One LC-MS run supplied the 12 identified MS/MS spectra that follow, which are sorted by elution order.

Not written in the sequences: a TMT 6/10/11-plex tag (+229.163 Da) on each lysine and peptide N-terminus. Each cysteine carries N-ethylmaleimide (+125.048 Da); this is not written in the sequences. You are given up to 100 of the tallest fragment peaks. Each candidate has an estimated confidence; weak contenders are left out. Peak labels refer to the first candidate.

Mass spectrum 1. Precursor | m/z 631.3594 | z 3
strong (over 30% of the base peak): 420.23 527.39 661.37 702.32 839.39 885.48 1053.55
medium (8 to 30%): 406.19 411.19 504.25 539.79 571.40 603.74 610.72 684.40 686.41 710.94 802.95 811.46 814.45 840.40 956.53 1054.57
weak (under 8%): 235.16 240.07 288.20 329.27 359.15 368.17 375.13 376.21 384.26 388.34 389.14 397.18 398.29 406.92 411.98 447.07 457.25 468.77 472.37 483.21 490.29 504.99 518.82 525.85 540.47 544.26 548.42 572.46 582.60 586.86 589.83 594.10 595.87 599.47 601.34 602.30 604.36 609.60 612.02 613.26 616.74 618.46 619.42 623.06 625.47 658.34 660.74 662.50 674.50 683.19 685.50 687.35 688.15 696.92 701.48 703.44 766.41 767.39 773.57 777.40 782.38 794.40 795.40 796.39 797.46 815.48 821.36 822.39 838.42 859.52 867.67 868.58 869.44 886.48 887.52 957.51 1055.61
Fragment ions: y2 at 288.20, y3 at 359.15, y4 at 472.37, y5 at 571.40, y6 at 686.41, y7 at 814.45, y8 at 885.48, y9 at 956.53, y10 at 1053.55, y10^2 at 527.39, y15^2 at 782.38, b1 at 329.27, b2 at 457.25, b3 at 544.26, b4 at 601.34, b5 at 702.32, b6 at 839.39, b6^2 at 420.23, b8^2 at 504.25, b9^2 at 539.79, b10^2 at 603.74, b11^2 at 661.37, b12^2 at 710.94, b13^2 at 767.39, b14^2 at 802.95, b15^2 at 859.52, y7-NH3 at 797.46, b5-H2O at 684.40, a6 at 811.46, y5 13C at 572.46, b4 13C at 602.30, b5-H2O 13C at 685.50, y6 13C at 687.35, b5 13C at 703.44, y7 13C at 815.48, b6 13C at 840.40, y8 13C at 886.48, y9 13C at 957.51, y10 13C at 1054.57
Top candidate: VQSGTHPAAQDVLALR
Confidence: 0.99

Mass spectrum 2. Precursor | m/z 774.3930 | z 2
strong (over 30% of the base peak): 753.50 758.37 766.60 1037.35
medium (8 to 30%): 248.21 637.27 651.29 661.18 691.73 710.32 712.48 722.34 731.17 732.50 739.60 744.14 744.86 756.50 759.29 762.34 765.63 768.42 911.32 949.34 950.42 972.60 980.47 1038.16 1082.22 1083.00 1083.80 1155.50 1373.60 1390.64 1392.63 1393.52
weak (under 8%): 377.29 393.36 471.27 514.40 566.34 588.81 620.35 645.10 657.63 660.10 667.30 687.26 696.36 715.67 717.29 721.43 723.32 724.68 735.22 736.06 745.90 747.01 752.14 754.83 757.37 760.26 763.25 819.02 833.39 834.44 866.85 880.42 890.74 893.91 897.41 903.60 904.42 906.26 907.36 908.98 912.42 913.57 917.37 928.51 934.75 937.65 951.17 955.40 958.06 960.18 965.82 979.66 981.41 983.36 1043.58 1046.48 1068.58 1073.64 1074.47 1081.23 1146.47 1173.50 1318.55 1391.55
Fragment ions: y5 at 637.27, y6 at 766.60, y7 at 897.41, y9 at 1068.58, b1 at 393.36, b4 at 651.29, b6 at 911.32, b7 at 1074.47, b8 at 1173.50, b10 at 1373.60, y5-NH3 at 620.35, y7-NH3 at 880.42, y10 or b8-H2O at 1155.50, precursor-H2O^2 at 765.63, b6 13C at 912.42
Top candidate: YSGNMEYVISR
Confidence: 0.90

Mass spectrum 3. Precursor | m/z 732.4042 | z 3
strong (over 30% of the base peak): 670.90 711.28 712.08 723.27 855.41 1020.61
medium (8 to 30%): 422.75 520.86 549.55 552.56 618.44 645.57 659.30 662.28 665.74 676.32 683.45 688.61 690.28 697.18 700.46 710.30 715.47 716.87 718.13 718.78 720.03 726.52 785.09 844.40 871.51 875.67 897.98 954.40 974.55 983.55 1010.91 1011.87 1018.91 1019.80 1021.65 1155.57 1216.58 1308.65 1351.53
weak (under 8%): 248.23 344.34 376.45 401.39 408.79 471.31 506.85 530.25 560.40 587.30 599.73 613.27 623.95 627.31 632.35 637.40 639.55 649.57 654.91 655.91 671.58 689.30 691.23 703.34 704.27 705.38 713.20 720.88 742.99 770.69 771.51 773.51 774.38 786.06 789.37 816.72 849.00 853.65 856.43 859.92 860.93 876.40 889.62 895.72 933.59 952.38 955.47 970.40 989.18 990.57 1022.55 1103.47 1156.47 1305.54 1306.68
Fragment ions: y3 at 401.39, y4 at 530.25, y5 at 627.31, y6 at 855.41, y7 at 970.40, y9 at 1155.57, y11 at 1351.53, y11^2 at 676.32, b1 at 587.30, b2 at 715.47, b3 at 844.40, b3^2 at 422.75, b5^2 at 520.86, b8^2 at 670.90, b9^2 at 785.09, b11^2 at 897.98, b12^2 at 954.40, b13^2 at 1010.91, b6^2 or y8^2 at 549.55, precursor-H2O^3 at 726.52, y6 13C at 856.43, y9 13C at 1156.47
Top candidate: KQEPVGQDCPELLR
Confidence: 0.99

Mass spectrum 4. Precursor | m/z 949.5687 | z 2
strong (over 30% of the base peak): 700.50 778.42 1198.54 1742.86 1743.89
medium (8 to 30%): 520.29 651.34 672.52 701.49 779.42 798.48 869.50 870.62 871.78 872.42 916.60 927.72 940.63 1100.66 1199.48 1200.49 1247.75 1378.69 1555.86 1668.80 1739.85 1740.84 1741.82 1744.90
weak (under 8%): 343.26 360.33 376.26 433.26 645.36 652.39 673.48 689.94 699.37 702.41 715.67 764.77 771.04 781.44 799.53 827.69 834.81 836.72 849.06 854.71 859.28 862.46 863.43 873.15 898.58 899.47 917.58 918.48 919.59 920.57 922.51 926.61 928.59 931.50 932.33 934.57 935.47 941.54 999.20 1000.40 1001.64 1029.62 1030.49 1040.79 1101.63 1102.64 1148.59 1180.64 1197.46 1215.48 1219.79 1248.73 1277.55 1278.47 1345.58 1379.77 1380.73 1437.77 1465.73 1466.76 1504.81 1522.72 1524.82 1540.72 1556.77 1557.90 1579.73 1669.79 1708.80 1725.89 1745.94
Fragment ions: y1 at 376.26, y2 at 433.26, y3 at 520.29, y4 at 651.34, y5 at 798.48, y6 at 869.50, y9 at 1198.54, y10 at 1555.86, y10^2 at 778.42, b1 at 343.26, b2 at 700.50, b4 at 898.58, b5 at 1029.62, b6 at 1100.66, b7 at 1247.75, b8 at 1378.69, b9 at 1465.73, b10 at 1522.72, y5-NH3 at 781.44, y9-H2O at 1180.64, b10-H2O at 1504.81, a2 at 672.52, a4 at 870.62, a7 at 1219.79, precursor-H2O^2 at 940.63, y4 13C at 652.39, b2 13C at 701.49, y5 13C at 799.53, b5 13C at 1030.49, y9 13C at 1199.48, b7 13C at 1248.73, b8 13C at 1379.77, b9 13C at 1466.76, y10 13C at 1556.77
Top candidate: LKPTMAFMSGK
Confidence: 0.99

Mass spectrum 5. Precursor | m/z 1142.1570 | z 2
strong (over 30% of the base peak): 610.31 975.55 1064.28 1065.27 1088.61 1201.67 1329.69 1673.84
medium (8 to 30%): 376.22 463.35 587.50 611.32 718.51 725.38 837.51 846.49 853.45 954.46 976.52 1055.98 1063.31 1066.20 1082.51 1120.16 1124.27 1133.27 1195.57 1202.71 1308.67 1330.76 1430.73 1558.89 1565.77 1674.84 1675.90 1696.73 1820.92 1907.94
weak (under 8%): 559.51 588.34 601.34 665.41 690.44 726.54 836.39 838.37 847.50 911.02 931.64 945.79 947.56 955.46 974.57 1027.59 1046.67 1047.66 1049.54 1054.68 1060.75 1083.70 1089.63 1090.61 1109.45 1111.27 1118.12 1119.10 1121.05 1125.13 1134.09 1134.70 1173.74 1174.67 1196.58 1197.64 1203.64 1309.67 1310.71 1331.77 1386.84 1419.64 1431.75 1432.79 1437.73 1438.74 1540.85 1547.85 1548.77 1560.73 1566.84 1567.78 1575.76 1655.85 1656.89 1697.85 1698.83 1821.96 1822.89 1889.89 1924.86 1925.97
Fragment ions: y1 at 376.22, y2 at 463.35, y3 at 610.31, y4 at 725.38, y5 at 853.45, y6 at 954.46, y7 at 1082.51, y8 at 1195.57, y9 at 1308.67, y10 at 1437.73, y11 at 1565.77, y12 at 1696.73, b1 at 587.50, b2 at 718.51, b3 at 846.49, b4 at 975.55, b5 at 1088.61, b6 at 1201.67, b7 at 1329.69, b8 at 1430.73, b9 at 1558.89, b10 at 1673.84, b10^2 at 837.51, b11 at 1820.92, b12 at 1907.94, y5-NH3 at 836.39, y10-H2O at 1419.64, y11-H2O at 1547.85, y11-NH3 at 1548.77, b9-H2O at 1540.85, b10-H2O at 1655.85, b10-NH3 at 1656.89, b12-H2O at 1889.89, a1 at 559.51, a2 at 690.44, a4 at 947.56, a5 at 1060.75, a6 at 1173.74, precursor-H2O^2 at 1133.27, b1 13C at 588.34, y3 13C at 611.32, y4 13C at 726.54, b3 13C at 847.50, y6 13C at 955.46, b4 13C at 976.52, y7 13C at 1083.70, b5 13C at 1089.63, y8 13C at 1196.58, b6 13C at 1202.71, y9 13C at 1309.67, b7 13C at 1330.76, b8 13C at 1431.75, y10 13C at 1438.74, y11 13C at 1566.84, b10 13C at 1674.84, y12 13C at 1697.85, b11 13C at 1821.96
Top candidate: KMQELLQTQDFSK
Confidence: 0.99

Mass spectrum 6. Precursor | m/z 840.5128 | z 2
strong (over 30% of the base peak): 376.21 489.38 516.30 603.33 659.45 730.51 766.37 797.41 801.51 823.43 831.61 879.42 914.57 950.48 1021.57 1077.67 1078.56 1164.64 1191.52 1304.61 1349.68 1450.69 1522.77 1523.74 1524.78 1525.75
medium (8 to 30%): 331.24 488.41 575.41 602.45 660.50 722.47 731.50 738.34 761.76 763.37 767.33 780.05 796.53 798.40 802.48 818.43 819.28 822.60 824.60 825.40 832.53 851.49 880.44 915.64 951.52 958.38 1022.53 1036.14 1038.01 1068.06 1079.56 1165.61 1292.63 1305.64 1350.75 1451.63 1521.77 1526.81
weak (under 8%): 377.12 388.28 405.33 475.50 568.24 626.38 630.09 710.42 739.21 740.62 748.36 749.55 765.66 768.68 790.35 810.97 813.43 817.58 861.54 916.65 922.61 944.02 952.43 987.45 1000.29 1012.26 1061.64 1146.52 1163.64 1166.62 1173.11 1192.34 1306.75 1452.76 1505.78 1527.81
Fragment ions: y1 at 376.21, y2 at 489.38, y3 at 602.45, y4 at 659.45, y5 at 730.51, y6 at 801.51, y7 at 914.57, y8 at 1077.67, y9 at 1164.64, y10 at 1292.63, y11 at 1349.68, b1 at 331.24, b2 at 388.28, b3 at 516.30, b4 at 603.33, b5 at 766.37, b6 at 879.42, b7 at 950.48, b8 at 1021.57, b9 at 1078.56, b10 at 1191.52, b11 at 1304.61, b5-H2O at 748.36, b6-H2O at 861.54, b9-NH3 at 1061.64, a3 at 488.41, a4 at 575.41, a5 at 738.34, a6 at 851.49, a10 at 1163.64, precursor-H2O^2 at 831.61, y1 13C at 377.12, y4 13C at 660.50, y5 13C at 731.50, b5 13C at 767.33, y6 13C at 802.48, b6 13C at 880.44, y7 13C at 915.64, b7 13C at 951.52, b8 13C at 1022.53, b9 13C at 1079.56, y9 13C at 1165.61, b10 13C at 1192.34, b11 13C at 1305.64, y11 13C at 1350.75
Top candidate: TGQSYLAAGLLK
Confidence: 0.99

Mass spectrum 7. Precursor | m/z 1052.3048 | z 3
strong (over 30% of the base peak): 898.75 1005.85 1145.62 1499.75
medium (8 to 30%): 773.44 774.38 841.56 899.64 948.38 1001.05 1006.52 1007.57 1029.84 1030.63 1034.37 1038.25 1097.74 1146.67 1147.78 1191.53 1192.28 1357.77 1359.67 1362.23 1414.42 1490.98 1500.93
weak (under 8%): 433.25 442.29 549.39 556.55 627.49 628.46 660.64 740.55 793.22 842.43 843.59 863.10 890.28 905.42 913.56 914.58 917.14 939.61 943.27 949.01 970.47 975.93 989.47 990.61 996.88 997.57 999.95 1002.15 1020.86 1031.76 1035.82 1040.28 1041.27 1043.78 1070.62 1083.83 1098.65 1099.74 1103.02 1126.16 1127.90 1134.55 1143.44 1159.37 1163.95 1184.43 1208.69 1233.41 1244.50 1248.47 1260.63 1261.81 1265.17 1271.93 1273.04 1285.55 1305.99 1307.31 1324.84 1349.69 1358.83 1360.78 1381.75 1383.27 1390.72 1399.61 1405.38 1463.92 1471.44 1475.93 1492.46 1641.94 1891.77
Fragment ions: y2 at 433.25, y5 at 773.44, y7 at 989.47, y9 at 1145.62, y10 at 1260.63, y11 at 1359.67, y15^2 at 1029.84, y19^2 at 1357.77, b2 at 442.29, b4 at 627.49, b5 at 740.55, b6 at 1097.74, b10^2 at 898.75, b11^2 at 948.38, b12^2 at 1005.85, b13^2 at 1034.37, b14^2 at 1083.83, b16^2 at 1191.53, b19^2 at 1362.23, y8-H2O at 1070.62, y5 13C at 774.38, y7 13C at 990.61, b6 13C at 1098.65, y9 13C at 1146.67, y10 13C at 1261.81, y11 13C at 1360.78
Top candidate: VLNALKPEKDVDGVTDINLGK
Confidence: 0.99

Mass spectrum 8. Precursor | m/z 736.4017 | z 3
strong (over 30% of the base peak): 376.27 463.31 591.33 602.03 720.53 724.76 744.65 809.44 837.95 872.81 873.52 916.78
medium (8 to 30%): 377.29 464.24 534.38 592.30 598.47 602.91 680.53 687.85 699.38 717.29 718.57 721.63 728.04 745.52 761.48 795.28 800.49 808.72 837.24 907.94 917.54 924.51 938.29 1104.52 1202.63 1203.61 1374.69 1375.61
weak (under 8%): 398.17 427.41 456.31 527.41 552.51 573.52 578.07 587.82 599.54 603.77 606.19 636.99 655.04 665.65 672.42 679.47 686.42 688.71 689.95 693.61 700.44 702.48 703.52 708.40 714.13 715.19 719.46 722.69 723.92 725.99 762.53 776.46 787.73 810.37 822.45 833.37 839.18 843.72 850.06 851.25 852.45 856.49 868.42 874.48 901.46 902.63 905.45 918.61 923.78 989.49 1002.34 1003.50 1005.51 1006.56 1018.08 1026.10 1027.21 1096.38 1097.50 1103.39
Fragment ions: y1 at 376.27, y2 at 463.31, y3 at 534.38, y4 at 591.33, y5 at 720.53, y8 at 1005.51, y9 at 1104.52, y11^2 at 723.92, b2 at 456.31, b3 at 527.41, b4 at 598.47, b5 at 761.48, b6 at 989.49, b8 at 1202.63, b8^2 at 602.03, b10 at 1374.69, b10^2 at 687.85, b11^2 at 744.65, b12^2 at 808.72, b13^2 at 837.24, b14^2 at 872.81, b15^2 at 916.78, b15-H2O^2 or b15-NH3^2 at 907.94, y1 13C at 377.29, y2 13C at 464.24, y4 13C at 592.30, y5 13C at 721.63, b5 13C at 762.53, y8 13C at 1006.56, b8 13C at 1203.61
Top candidate: LIAAYCNVGDIEGASK
Confidence: 0.99

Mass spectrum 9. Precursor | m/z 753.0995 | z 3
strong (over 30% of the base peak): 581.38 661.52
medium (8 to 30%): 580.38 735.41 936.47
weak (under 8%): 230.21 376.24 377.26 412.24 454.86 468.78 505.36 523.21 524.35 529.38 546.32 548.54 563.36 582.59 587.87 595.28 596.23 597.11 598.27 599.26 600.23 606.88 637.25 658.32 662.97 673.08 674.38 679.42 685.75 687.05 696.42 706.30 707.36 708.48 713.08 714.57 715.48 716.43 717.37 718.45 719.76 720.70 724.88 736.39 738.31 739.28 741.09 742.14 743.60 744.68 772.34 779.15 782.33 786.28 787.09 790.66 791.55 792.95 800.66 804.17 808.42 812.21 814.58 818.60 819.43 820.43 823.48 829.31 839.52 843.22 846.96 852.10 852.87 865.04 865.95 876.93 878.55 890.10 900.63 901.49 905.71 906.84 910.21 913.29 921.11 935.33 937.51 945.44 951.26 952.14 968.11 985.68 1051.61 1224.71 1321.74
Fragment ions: y6 at 716.43, y8 at 900.63, y12 at 1321.74, y12^2 at 661.52, b5^2 at 412.24, b6 at 936.47, b6^2 at 468.78, b10^2 at 679.42, y8 13C at 901.49, b6 13C at 937.51
Top candidate: DHLVEIPPNLPSSLVELR
Confidence: 0.98

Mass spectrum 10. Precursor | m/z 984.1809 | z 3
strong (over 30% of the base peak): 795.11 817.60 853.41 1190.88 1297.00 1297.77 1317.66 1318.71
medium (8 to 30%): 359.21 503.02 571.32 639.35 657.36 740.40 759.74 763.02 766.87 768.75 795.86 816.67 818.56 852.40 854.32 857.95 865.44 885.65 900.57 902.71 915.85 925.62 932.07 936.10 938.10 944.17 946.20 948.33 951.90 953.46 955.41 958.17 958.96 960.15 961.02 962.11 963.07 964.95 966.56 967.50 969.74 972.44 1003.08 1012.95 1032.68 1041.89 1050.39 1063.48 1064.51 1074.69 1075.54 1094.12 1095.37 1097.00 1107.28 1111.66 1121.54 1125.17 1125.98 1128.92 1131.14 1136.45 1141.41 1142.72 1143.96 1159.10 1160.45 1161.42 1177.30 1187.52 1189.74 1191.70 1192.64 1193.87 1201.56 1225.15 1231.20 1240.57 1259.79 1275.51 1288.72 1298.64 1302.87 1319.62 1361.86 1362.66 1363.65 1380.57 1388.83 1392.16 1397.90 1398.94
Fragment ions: y9 at 1050.39, y10 at 1121.54, y12 at 1317.66, y14^2 at 795.11, y15^2 at 852.40, y20^2 at 1141.41, y21^2 at 1190.88, y23^2 at 1297.00, b1 at 359.21, b3 at 571.32, b7 at 1063.48, b10 at 1362.66, b12^2 at 817.60, b21^2 at 1288.72, b23^2 at 1388.83, y12 13C at 1318.71
Top candidate: EPDVMVYALDRDPVAYAIAEQLSR
Confidence: 0.99

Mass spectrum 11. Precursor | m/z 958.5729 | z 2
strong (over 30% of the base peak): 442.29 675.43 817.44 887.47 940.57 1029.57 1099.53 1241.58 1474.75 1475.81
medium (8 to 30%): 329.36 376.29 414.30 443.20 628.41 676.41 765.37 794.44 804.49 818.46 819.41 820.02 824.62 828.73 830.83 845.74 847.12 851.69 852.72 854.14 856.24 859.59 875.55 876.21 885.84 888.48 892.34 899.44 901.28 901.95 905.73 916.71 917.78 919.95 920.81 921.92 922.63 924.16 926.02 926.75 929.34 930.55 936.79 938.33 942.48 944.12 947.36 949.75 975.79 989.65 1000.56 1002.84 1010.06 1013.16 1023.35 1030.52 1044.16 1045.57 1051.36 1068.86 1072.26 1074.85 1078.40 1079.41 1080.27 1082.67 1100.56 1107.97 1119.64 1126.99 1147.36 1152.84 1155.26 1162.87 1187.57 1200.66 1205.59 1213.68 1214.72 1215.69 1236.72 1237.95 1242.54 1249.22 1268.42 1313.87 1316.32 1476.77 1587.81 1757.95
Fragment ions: y1 at 376.29, y3 at 675.43, y5 at 887.47, y6 at 1000.56, y7 at 1099.53, y8 at 1214.72, y10 at 1474.75, y11 at 1587.81, y11^2 at 794.44, b2 at 442.29, b5 at 817.44, b7 at 1029.57, b9 at 1241.58, a2 at 414.30, a9 at 1213.68, precursor-H2O^2 at 949.75, b2 13C at 443.20, y3 13C at 676.41, b5 13C at 818.46, y5 13C at 888.48, b7 13C at 1030.52, y7 13C at 1100.56, y8 13C at 1215.69, b9 13C at 1242.54, y10 13C at 1475.81
Top candidate: VIPYDVLPDWLK
Confidence: 0.99

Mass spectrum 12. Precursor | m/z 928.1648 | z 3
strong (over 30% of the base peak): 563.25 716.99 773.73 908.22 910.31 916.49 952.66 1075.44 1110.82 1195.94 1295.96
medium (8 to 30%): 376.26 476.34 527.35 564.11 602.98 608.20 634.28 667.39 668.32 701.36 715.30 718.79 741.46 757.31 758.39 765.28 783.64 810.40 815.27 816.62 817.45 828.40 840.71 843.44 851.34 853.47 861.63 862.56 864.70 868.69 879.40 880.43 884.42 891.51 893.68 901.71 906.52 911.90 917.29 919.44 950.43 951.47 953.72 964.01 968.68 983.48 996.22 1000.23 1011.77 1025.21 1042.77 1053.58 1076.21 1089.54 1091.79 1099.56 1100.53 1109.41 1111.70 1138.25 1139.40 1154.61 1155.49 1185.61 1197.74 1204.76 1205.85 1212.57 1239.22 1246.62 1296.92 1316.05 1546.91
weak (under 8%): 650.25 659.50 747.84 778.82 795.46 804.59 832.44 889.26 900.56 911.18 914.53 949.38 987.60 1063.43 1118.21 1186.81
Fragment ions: y4 at 476.34, y5 at 563.25, y7 at 765.28, y8 at 879.40, y9 at 950.43, y10 at 1063.43, b11^2 at 773.73, b15^2 at 952.66, b18^2 at 1110.82, b20^2 at 1204.76, b5-H2O at 843.44, b14-H2O^2 at 908.22, b22-H2O^2 at 1295.96, y6 or b3 at 634.28, y20^2 or b17^2 at 1075.44, y5 13C at 564.11
Top candidate: AFWNITEIEVLSSLANMASTTVR
Confidence: 0.99

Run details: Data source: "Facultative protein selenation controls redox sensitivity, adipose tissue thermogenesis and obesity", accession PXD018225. The sample was sourced from Mus musculus. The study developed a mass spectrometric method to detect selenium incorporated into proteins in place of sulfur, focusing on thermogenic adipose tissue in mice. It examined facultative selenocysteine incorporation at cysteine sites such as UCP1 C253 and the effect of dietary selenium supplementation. Protein cleavage by trypsin. The measurements used LTQ Orbitrap Velos as the mass spectrometer and CID for fragmentation. Expect fragment mass errors of up to 0.5 m/z.